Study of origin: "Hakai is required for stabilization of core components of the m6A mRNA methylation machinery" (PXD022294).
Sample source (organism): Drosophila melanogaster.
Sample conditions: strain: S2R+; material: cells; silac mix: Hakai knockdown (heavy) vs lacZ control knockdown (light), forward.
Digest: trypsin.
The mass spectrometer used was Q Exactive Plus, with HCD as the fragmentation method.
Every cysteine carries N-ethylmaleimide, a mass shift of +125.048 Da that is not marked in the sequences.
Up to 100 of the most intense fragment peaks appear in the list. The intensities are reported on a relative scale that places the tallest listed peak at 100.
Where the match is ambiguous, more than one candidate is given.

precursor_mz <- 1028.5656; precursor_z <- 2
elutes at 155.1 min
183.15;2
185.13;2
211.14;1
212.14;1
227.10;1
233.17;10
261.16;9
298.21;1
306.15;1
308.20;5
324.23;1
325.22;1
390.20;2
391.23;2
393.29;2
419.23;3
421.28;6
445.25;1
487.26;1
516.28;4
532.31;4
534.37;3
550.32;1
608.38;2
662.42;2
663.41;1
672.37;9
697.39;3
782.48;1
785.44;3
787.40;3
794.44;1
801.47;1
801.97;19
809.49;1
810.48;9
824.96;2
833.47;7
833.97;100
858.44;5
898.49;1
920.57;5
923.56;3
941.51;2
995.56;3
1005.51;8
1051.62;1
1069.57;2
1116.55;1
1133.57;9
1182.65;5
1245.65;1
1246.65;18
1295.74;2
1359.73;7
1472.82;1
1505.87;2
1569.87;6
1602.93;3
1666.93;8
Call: FLEPPLILQFADGVAM(ox)LR(+10)
Certainty: 99%
Next best: none close
Monoisotopic mass: 2055.1102 Da; Mass error: +3.1 ppm; Matched intensity: 90%; Backbone bonds with an ion: 15 of 17; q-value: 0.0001; From protein: Aspartate--tRNA ligase, cytoplasmic (AspRS, Q9XYM1)
Fragment ions: 185.13 [y1], 298.21 [y2], 445.25 [y3], 516.28 [y4], 672.37 [y6], 787.40 [y7], 858.44 [y8], 1005.51 [y9], 1133.57 [y10], 1246.65 [y11], 1359.73 [y12], 1472.82 [y13], 1569.87 [y14], 785.44 [y14++], 1666.93 [y15], 833.97 [y15++], 898.49 [y16++], 261.16 [b2], 390.20 [b3], 487.26 [b4], 697.39 [b6], 810.48 [b7], 923.56 [b8], 1051.62 [b9], 608.38 [y6-CH4SO], 794.44 [y8-CH4SO], 941.51 [y9-CH4SO], 1069.57 [y10-CH4SO], 1116.55 [y10-NH3], 1182.65 [y11-CH4SO], 1295.74 [y12-CH4SO], 1505.87 [y14-CH4SO], 1602.93 [y15-CH4SO], 801.97 [y15-CH4SO++], 824.96 [y15-H2O++], 233.17 [a2], 782.48 [a7], 183.15 [internal-PL-CO], 211.14 [internal-PL], 227.10 [internal-EP], 308.20 [internal-PPL], 324.23 [internal-PLI], 421.28 [internal-PPLI], 534.37 [internal-PPLIL], 662.42 [internal-PPLILQ]